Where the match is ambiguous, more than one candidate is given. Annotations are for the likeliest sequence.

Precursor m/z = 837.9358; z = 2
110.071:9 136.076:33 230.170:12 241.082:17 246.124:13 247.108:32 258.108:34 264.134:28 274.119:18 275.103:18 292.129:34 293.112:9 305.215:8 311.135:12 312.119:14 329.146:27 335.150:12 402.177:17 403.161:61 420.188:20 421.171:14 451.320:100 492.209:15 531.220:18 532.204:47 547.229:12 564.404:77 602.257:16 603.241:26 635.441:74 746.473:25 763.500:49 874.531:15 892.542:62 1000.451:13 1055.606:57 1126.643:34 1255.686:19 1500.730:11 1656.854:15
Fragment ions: 451.320 y1; 564.404 y2; 635.441 y3; 892.542 y5; 403.161 b3-NH3; 1055.606 y6; 763.500 y4; 532.204 b4-NH3; 1126.643 y7; 292.129 b2; 258.108 int. QE; 136.076 imm Y; 264.134 a2; 329.146 int. QEA; 603.241 b5-NH3; 746.473 y4-NH3; 420.188 b3; 1255.686 y8; 531.220 b4-H2O; 274.119 b2-H2O; 275.103 b2-NH3; 402.177 b3-H2O; 602.257 b5-H2O; 492.209 int. YQEA; 874.531 y5-H2O; 421.171 int. YQE; 311.135 int. QEA-H2O; 293.112 int. YE; 305.215 tag ion
First choice: QYQEAYEQALK[+304.2071]
Certainty: 99%
Modified residues: a TMTpro tag on K11; Precursor mass error: -0.9 ppm; Share of listed intensity explained: 86%; Bond coverage: 9 of 10; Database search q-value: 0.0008; Source protein: Annexin A3 (Anxa3, P14669); Protein's organism: Rattus norvegicus; Measured neutral mass: 1673.857 Da; Order not fixed by the main ion series: Q1-Y2

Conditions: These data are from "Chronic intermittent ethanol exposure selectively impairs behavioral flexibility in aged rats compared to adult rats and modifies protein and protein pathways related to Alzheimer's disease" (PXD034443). Organism: Rattus norvegicus. Conditions of this sample: material: hippocampus; time: young adult (8 weeks old at start); tmt mix: ethanol gavage and water gavage rats; fraction: 10. Proteins were digested with trypsin. The measurements were made on Q Exactive HF.